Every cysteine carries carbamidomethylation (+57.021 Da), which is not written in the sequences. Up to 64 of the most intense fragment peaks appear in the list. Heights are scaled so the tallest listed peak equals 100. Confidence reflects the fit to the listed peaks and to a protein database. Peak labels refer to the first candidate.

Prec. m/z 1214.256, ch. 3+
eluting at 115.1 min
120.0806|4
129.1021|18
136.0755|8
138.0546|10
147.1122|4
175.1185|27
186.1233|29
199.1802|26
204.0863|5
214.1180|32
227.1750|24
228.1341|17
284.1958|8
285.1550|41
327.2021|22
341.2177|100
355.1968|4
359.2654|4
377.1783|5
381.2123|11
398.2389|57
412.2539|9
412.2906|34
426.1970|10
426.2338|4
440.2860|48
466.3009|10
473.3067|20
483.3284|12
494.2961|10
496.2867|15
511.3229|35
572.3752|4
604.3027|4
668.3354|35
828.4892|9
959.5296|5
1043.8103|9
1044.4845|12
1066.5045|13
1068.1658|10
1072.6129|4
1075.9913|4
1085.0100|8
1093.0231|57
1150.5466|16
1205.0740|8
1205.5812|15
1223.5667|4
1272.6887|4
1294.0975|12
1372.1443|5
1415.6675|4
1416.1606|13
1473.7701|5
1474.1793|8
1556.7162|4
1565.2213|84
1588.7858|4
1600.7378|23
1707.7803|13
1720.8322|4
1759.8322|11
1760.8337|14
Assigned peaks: y1 +R (175.1185), y3 +SD (377.1783), y5 +QV (604.3027), y11 (1223.5667), y23^2 (1294.0975), y25^2 +GV (1372.1443), y26^2 +S (1415.6675), y29^2 +PSD (1565.2213), y30^2 +A (1600.7378), b2 +II (227.1750), b3 +N (341.2177), b4 +V (440.2860), b5 +A (511.3229), y29-NH3^2 (1556.7162), b5-NH3 (494.2961), a2 (199.1802), a4 (412.2906), a5 (483.3284), int. GK (186.1233), int. NV (214.1180), int. IN (228.1341), int. NVA (285.1550), int. INV (327.2021), int. VAPS (355.1968), int. INVA (398.2389), imm F (120.0806), imm Y (136.0755), y26^2 iso1 (1416.1606)
Proposed peptide: IINVAPSDSGVYSFEVQNPVGKDSCTASLQVSDR with an M+1 precursor
Reliability: fairly confident
Other candidates: n/a
Chemical formula: C155H247N43O56S
Theoretical neutral mass: 3638.7523 Da
Matched intensity: 63%
Organism: Homo sapiens

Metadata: Organism(s): Homo sapiens. Recorded for this sample: method: strong cation exchange fractionation; extract: strong cation exchange peptide fraction; fraction: SCX fraction 4. Enzymatic digestion was performed using trypsin. Fragmentation type: HCD.